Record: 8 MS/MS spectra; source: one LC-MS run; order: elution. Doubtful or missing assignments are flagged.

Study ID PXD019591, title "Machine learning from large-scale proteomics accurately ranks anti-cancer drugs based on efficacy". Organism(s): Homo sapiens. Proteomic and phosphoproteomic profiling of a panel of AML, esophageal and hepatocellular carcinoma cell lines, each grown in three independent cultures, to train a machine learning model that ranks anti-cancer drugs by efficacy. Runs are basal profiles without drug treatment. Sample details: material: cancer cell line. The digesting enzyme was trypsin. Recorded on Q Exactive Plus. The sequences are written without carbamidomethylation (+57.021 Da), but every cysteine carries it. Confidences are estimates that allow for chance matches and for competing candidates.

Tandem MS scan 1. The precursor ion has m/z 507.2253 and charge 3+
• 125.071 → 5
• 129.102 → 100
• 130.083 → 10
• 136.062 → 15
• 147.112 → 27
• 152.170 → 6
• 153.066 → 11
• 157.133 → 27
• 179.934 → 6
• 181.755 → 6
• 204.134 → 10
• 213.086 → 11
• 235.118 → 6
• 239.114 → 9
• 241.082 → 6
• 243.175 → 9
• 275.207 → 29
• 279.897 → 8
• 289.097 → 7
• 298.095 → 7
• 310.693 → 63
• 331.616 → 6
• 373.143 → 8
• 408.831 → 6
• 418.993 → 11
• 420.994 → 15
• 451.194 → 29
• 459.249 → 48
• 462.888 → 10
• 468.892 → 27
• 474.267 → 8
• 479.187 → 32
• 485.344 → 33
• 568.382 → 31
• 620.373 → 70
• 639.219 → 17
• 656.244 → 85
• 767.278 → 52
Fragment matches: 147.11 (y1 +K); 275.21 (y2 +K); 485.34 (y4 +PL); 243.18 (y4^2); 241.08 (b2 +[Gln->pyro-Glu]-QE); 479.19 (b4 +TH); 639.22 (b5 +C); 767.28 (b6 +Q); 129.10 (y1-18); 568.38 (y5-98); 213.09 (a2); 451.19 (a4)
Proposed sequence: [Gln->pyro-Glu]-QETHCQST[Phospho]PLKK [0.95]; [Gln->pyro-Glu]-QETHCQS[Phospho]TPLKK [0.05]
The site of the modification is ambiguous.
Modified residues: cyclisation to pyroglutamate on the N-terminus and phosphorylation on T8
Elemental formula: C60H99N18O24PS
Theoretical neutral mass: 1518.6538 Da
Taxon: Homo sapiens
Residues whose order the peaks leave open: Q1-E2, T3-H4, S7-T8, P9-L10

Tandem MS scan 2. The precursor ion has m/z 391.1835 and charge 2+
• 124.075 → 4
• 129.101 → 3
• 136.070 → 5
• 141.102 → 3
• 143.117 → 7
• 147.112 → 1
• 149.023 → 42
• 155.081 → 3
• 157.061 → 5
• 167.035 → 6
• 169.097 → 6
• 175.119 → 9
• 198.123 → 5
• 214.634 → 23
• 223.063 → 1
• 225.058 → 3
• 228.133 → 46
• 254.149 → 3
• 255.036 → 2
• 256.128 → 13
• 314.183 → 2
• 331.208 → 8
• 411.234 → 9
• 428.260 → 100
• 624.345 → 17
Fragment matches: 175.12 (y1 +R); 331.21 (y3 +GV); 428.26 (y4 +P); 214.63 (y4^2); 255.04 (b2 +SS[Phospho]); 314.18 (y3-17); 411.23 (y4-17); 157.06 (b2-98); 256.13 (b3-98); 155.08 (PG internal); 254.15 (VPG internal)
Proposed sequence: SS[Phospho]VPGVR [0.45]; S[Phospho]SVPGVR [0.30]; none of these [0.25]
The site of the modification is ambiguous.

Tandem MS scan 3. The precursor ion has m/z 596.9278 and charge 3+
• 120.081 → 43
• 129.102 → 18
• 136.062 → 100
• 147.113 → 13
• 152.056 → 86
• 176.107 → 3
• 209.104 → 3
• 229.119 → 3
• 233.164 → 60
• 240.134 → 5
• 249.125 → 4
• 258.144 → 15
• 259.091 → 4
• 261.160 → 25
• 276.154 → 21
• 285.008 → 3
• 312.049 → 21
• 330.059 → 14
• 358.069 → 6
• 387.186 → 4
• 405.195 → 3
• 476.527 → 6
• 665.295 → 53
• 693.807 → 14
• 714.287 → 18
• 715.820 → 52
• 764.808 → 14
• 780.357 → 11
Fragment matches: none
Proposed sequence: unknown

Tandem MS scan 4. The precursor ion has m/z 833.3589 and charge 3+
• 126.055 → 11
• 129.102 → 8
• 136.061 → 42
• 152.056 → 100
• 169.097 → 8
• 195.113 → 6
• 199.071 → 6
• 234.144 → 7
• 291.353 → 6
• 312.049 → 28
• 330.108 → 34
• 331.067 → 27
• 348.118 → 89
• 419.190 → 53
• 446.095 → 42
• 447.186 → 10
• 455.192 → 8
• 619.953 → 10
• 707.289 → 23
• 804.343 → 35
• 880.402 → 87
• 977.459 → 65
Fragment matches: none
Proposed sequence: none found

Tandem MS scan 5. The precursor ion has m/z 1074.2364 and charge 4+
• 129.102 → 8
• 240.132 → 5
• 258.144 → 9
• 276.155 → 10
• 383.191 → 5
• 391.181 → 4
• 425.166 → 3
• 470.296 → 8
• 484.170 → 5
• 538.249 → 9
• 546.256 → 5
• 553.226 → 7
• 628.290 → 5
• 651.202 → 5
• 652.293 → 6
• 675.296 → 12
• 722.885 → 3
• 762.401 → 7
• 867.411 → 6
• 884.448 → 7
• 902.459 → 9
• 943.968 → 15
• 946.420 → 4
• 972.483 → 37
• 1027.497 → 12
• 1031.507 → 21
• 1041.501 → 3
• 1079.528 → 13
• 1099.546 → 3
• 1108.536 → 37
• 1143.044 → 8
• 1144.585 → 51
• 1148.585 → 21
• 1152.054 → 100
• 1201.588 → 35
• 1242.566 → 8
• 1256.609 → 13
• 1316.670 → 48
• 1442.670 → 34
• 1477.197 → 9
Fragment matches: 276.16 (y2 +EK); 391.18 (y3 +D); 538.25 (y4 +F); 867.41 (y7 +TEV); 1148.59 (y10 +PLA); 1316.67 (y12 +PA); 722.89 (y13^2 +K); 943.97 (y17^2); 972.48 (y18^2 +G); 1108.54 (y21^2 +GSQ); 1152.05 (y22^2 +S); 1201.59 (y23^2 +V); 1242.57 (b10); 129.10 (y1-18); 258.14 (y2-18); 1027.50 (y19-18^2); 1143.04 (y22-18^2); 1256.61 (y24-18^2); 383.19 (b4-98); 546.26 (b5-98); 675.30 (b6-98); 902.46 (b8-98); 1031.51 (b9-98); 1144.59 (b10-98); 470.30 (KVEL internal); 651.20 (PS[Phospho]EEQ internal)
Proposed sequence: LS[Phospho]AEYEKVELPS[Phospho]EEQVSGSQGPSEEKPAPLATEVFDEK [0.85]; none of these [0.15]
Modified residues: phosphorylation on S2 and phosphorylation on S12
Elemental formula: C180H283N43O74P2
Theoretical neutral mass: 4292.9179 Da
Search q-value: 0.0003
Taxon: Homo sapiens
Residues whose order the peaks leave open: L1-L10, P11-Q15, G18-Q20, P22-E25, P27-A28, P29-A31, T32-V34, E37-K38

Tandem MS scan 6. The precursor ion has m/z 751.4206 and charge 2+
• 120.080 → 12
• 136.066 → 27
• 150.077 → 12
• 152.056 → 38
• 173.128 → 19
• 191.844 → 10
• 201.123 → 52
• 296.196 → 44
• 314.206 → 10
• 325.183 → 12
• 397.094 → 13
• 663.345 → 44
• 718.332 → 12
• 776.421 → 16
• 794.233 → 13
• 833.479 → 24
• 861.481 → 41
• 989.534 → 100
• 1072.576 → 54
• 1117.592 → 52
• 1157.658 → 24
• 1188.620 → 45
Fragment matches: none
Proposed sequence: no peptide assigned

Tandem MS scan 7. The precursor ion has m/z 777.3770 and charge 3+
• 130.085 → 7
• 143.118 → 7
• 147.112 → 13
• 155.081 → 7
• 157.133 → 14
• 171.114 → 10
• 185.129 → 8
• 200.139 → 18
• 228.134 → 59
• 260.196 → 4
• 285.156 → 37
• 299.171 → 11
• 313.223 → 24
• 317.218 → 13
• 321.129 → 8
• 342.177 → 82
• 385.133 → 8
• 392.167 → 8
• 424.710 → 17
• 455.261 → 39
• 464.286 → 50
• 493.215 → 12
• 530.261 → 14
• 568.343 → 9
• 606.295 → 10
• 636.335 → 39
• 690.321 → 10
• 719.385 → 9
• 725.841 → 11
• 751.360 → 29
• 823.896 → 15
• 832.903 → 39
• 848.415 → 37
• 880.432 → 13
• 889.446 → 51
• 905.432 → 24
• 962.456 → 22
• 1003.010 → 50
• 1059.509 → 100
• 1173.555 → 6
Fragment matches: none
Proposed sequence: none found

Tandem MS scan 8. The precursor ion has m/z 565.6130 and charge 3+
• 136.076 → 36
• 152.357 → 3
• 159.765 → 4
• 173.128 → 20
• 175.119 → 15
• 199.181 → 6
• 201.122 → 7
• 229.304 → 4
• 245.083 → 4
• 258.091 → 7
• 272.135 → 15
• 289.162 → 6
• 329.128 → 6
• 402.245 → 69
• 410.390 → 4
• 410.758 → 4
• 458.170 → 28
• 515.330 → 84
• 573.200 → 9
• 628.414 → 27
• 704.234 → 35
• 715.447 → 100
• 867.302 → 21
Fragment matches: none
Proposed sequence: no peptide assigned